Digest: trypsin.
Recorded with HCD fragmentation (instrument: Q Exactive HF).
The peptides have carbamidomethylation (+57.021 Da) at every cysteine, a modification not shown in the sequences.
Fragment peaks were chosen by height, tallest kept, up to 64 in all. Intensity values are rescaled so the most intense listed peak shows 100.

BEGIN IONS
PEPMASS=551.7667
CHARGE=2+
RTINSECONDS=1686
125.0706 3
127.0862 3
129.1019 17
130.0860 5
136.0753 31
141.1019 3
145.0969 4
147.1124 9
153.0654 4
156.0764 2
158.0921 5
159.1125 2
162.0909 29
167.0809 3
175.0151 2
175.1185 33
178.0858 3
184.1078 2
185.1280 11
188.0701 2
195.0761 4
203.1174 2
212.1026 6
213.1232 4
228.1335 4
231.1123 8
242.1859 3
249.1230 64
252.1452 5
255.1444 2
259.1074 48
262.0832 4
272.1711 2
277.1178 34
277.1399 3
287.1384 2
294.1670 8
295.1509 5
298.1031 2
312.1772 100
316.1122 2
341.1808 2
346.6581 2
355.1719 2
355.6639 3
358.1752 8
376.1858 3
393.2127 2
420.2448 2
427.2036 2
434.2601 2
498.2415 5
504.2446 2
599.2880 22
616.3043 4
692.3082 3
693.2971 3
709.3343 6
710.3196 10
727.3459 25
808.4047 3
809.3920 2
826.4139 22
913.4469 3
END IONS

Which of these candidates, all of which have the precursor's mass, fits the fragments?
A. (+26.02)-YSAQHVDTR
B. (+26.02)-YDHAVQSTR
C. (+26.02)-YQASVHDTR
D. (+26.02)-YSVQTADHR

D ((+26.02)-YSVQTADHR). Matched fragment ions of the b and y series: 4 for A, 2 for B, 2 for C and 11 for D.

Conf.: 0.90
Ions assigned:
mz,ion
175.1185,y1+
312.1772,y2+
427.2036,y3+
498.2415,y4+
599.2880,y5+
727.3459,y6+
826.4139,y7+
913.4469,y8+
277.1178,b2+
376.1858,b3+
504.2446,b4+
158.0921,y1-NH3+
294.1670,y2-H2O+
295.1509,y2-NH3+
709.3343,y6-H2O+
710.3196,y6-NH3+
355.1719,y6-H2O++
355.6639,y6-NH3++
808.4047,y7-H2O+
809.3920,y7-NH3+
259.1074,b2-H2O+
358.1752,b3-H2O+
162.0909,a1+
249.1230,a2+
228.1335,internal VQ
136.0753,imm(Y)